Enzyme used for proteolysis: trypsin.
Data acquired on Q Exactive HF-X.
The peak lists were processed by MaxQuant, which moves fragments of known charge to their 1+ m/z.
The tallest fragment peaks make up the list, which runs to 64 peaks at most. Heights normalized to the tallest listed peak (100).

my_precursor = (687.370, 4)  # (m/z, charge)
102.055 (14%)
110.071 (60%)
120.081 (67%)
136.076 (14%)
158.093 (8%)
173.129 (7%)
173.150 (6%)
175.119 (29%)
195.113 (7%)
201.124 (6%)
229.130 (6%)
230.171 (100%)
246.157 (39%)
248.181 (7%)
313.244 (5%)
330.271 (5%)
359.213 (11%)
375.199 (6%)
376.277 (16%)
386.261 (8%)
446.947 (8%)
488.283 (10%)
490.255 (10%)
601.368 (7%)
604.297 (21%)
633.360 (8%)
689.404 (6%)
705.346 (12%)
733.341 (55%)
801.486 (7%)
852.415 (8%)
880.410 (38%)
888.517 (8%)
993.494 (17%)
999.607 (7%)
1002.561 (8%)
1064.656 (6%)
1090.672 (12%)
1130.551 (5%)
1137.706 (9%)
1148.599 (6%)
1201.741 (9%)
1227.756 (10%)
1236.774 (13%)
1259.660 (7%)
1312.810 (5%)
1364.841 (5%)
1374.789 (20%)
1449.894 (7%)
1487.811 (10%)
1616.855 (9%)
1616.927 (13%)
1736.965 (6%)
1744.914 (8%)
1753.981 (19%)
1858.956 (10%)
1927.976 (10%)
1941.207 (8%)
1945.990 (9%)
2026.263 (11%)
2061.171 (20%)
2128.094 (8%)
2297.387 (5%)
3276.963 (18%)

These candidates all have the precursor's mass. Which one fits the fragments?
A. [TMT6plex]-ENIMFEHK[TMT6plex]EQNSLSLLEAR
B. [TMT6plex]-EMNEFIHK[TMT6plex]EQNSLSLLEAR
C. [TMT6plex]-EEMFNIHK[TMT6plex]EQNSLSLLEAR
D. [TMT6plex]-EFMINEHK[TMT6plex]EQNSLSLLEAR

Which one? B, [TMT6plex]-EMNEFIHK[TMT6plex]EQNSLSLLEAR. Count the b and y ions that match: 19 for A, 23 for B, 20 for C and 19 for D.

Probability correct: 99%
Peak identities: 102.055 Imm-E; 110.071 Imm-H; 120.081 Imm-F; 158.093 y1-17; 173.129 internal SL-28; 175.119 y1; 201.124 internal SL; 229.130 y2-17; 230.171 cleaved tag; 246.157 y2; 359.213 b1; 375.199 y3; 488.283 y4; 490.255 b2; 601.368 y5; 604.297 b3; 705.346 a4; 733.341 b4; 801.486 y7; 852.415 a5; 880.410 b5; 888.517 y8; 993.494 b6; 1002.561 y9; 1130.551 b7; 1259.660 y11; 1487.811 b8; 1616.855 b9; 1616.927 y12; 1736.965 y13-17; 1744.914 b10; 1753.981 y13; 1858.956 b11; 1927.976 b12-18; 1945.990 b12; 2128.094 b14-18